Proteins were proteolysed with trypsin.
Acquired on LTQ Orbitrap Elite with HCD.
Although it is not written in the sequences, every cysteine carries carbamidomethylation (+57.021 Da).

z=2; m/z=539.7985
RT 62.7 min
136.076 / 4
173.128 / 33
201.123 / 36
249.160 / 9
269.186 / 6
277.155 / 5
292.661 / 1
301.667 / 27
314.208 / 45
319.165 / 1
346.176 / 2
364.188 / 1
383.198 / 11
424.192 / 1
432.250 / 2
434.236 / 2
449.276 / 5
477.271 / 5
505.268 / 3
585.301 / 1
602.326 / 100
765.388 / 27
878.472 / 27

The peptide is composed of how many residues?
Residues: 10.

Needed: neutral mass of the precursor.
A neutral mass of 1077.582 Da follows from (m/z − 1.00728) × 2.

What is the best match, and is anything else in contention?
SILYPATTGR
Confidence: firm, 99%

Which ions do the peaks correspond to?
Imm-Y 136.076 | a2 173.128 | b2 201.123 | internal LY-CO 249.160 | internal LY 277.155 | y6-H2O^2 292.661 | y6^2 301.667 | b3 314.208 | y7^2 383.198 | y4 434.236 | a4 449.276 | b4 477.271 | y5 505.268 | y6-NH3 585.301 | y6 602.326 | y7 765.388 | y8 878.472

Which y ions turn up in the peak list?
y4, y5, y6, y7 and y8.